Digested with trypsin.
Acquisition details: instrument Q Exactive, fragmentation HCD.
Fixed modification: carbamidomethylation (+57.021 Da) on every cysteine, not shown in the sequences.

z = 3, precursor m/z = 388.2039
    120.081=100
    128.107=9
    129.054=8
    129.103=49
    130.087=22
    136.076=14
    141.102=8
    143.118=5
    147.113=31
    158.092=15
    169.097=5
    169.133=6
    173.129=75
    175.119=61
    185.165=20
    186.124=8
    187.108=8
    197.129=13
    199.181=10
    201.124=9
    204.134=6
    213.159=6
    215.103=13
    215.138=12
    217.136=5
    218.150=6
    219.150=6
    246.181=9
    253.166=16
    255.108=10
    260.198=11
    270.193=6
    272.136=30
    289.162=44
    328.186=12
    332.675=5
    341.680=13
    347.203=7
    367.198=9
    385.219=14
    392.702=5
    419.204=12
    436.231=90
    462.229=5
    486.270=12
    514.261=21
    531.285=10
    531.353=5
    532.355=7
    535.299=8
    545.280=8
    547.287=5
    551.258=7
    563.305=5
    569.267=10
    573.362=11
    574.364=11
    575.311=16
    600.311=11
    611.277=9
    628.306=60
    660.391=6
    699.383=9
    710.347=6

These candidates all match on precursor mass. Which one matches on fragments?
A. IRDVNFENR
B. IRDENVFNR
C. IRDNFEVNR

B, that is, IRDENVFNR.

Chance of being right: 99%
Identified fragments: immonium F = 120.081, y1-NH3 = 158.092, y1 = 175.119, b2-NH3 = 253.166, b2 = 270.193, y2-NH3 = 272.136, y2 = 289.162, b3 = 385.219, y3-NH3 = 419.204, y3 = 436.231, a4 = 486.270, b4 = 514.261, y4 = 535.299, a5 = 600.311, b5-NH3 = 611.277, b5 = 628.306, b6-NH3 = 710.347